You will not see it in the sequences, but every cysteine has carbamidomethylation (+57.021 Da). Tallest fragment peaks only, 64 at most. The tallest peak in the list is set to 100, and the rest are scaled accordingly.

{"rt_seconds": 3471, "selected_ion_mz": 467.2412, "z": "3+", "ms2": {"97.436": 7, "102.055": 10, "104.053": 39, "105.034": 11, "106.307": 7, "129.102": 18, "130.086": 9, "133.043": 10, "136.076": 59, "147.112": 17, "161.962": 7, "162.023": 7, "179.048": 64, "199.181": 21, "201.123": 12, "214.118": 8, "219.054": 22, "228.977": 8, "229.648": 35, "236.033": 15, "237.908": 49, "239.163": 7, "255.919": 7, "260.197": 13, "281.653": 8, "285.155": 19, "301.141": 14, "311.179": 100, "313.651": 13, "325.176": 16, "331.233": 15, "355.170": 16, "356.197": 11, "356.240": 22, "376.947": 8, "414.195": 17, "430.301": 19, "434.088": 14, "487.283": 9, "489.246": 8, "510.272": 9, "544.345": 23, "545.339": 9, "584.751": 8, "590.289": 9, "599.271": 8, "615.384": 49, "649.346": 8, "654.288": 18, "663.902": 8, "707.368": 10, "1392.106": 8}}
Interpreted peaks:
| m/z | ion |
|---|---|
| 147.11 | y1 |
| 260.20 | y2 |
| 331.23 | y3 |
| 430.30 | y4 |
| 544.35 | y5 |
| 615.38 | y6 |
| 654.29 | b5 |
| 129.10 | y1-H2O |
| 130.09 | y1-NH3 |
| 590.29 | b5-CH4SO |
| 285.16 | int. ANV |
| 104.05 | imm(M) |
| 136.08 | imm(Y) |
Leading candidate: M(ox)SKQYMANVALK (fair) / MSKQYM(ox)ANVALK (speculative)
Neutral mass: 1398.702 Da

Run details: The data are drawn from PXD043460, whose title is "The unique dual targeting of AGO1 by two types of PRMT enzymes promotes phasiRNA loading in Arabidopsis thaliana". The biological material was derived from Arabidopsis thaliana. Conditions of this sample: extract: in-gel trypsin digest. The protease here was trypsin. Source instrument: Q Exactive.